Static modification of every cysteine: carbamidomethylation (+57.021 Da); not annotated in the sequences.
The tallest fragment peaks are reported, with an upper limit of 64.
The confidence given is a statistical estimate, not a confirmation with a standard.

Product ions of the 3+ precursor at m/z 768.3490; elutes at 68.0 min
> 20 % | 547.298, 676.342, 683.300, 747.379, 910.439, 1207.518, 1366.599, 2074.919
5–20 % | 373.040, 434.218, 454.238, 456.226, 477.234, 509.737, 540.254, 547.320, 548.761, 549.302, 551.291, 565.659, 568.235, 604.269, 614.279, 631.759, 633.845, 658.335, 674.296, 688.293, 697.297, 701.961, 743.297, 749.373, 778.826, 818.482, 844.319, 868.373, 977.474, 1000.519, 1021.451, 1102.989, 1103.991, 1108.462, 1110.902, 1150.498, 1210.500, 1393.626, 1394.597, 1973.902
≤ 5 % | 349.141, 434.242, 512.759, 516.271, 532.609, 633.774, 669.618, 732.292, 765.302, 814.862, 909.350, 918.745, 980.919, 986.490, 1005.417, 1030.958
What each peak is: 434.218 = y4, 477.234 = int(YAEL), 540.254 = y9-NH3^2, 547.298 = y5, 548.761 = y9^2, 604.269 = b10^2, 658.335 = y6-H2O, 676.342 = y6, 688.293 = b11-H2O^2, 697.297 = b11^2, 747.379 = y7, 778.826 = b12^2, 910.439 = y8, 1021.451 = b8, 1150.498 = b9, 1207.518 = b10, 1393.626 = b11, 1394.597 = y12-NH3, 1973.902 = y16, 2074.919 = y17
Ranking:
* VETYRNEEEGWYAELGAMR (very high)
Elemental formula: C100H147N27O34S | Theoretical neutral mass: 2302.0324 Da | Explained intensity: 58% | Cleavages seen: 10 of 18 | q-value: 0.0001 | Measured neutral mass: 2302.025 Da

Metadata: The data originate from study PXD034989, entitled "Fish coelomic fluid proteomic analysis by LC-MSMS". The proteins underwent trypsin digestion. For these measurements the instrument was timsTOF Pro.